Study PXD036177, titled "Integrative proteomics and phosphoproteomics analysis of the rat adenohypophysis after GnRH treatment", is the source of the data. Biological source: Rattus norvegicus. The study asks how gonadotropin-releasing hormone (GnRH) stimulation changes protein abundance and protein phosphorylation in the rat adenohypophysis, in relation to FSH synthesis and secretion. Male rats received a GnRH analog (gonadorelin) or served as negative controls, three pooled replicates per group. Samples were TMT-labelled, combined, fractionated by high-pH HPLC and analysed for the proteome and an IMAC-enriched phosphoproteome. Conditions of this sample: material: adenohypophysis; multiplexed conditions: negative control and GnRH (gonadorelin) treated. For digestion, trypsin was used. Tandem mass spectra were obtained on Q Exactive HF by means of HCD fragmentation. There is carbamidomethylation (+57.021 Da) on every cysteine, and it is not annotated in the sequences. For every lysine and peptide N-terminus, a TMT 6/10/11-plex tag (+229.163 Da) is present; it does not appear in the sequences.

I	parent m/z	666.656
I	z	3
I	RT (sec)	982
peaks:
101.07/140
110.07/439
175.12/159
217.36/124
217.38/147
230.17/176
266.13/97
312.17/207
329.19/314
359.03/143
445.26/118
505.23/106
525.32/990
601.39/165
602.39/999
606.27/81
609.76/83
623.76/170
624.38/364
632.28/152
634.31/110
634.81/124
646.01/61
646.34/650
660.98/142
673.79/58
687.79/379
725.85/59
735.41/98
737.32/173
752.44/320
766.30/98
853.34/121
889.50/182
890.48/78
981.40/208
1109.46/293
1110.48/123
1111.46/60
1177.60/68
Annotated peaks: 175.12 (y1); 329.19 (y3); 525.32 (y5); 624.38 (y6); 752.44 (y7); 889.50 (y8); 445.26 (y8++); 505.23 (b2); 606.27 (b3); 766.30 (b4); 853.34 (b5); 981.40 (b6); 1109.46 (b7); 623.76 (b8++); 687.79 (b9++); 737.32 (b10++); 312.17 (y3-NH3); 735.41 (y7-NH3); 660.98 (prec-NH3+++); 266.13 (internal QH); 101.07 (imm(Q)); 110.07 (imm(H)); 230.17 (tag ion)
Top hit: CDTCSQQHQVPVPGR
Certainty: 99%
PTMs: only the fixed ones
Chemical formula: C78[13C]4H133N26[15N]O27S2
Calculated mass: 1996.9410 Da
Matched intensity: 63%
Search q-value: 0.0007
Observed mass: 1996.946 Da
Order not fixed by the main ion series: C1-D2, P11-V12, P13-G14